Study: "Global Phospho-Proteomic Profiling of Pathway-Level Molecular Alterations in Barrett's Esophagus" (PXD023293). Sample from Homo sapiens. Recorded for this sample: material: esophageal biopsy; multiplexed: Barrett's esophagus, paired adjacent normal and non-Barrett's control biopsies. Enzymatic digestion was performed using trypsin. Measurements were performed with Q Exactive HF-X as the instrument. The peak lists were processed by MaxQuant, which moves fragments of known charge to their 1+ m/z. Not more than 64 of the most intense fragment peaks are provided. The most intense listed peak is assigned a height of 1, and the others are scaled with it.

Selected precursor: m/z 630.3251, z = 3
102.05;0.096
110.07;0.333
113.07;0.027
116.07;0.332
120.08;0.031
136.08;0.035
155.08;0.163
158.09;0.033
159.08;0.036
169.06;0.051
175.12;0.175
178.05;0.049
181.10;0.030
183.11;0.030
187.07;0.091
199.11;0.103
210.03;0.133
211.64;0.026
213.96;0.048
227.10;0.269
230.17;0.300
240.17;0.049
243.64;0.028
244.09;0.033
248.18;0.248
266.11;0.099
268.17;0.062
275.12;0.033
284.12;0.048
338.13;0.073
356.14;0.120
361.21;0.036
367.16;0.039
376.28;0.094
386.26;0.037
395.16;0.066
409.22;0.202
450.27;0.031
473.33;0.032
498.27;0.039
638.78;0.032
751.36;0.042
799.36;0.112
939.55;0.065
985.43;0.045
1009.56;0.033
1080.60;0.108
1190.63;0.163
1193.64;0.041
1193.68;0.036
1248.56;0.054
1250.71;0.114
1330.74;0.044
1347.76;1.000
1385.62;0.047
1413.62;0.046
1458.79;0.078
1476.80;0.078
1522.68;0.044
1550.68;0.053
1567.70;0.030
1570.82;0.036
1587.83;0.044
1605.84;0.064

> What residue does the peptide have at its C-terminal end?
R, arginine.

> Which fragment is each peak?
175.12 y1 +R; 409.22 y3 +SF; 1009.56 y6 +K[+229.1629]QD; 1080.60 y7 +A; 1193.68 y8 +L; 1250.71 y9 +G; 1347.76 y10 +P; 1476.80 y11 +E; 1605.84 y12 +E; 187.07 b2 +EG; 284.12 b3 +P; 158.09 y1-NH3; 1330.74 y10-NH3; 1458.79 y11-H2O; 1587.83 y12-H2O; 169.06 b2-H2O; 266.11 b3-H2O; 395.16 b4-H2O; 102.05 a1; 159.08 a2; 155.08 int GP; 199.11 int PE-CO; 227.10 int PE; 244.09 int QD; 268.17 int PGL; 338.13 int PEE-H2O; 356.14 int PEE; 120.08 Imm-F; 230.17 cleaved tag

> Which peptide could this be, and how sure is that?
* EGPEEPGLAK[+229.1629]QDSFR 0.99

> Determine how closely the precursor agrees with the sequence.
The m/z calculates to 630.3249, so the error is +0.3 ppm.

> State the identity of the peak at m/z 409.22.
The ion at m/z 409.22 is y3, corresponding to the last 3 residues (SFR), charge 1+.

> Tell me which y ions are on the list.
y1, y3, y6, y7, y8, y9, y10, y11 and y12.

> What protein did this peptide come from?
Protein FAM83H (FAM83H, Q6ZRV2), residues 655 to 669.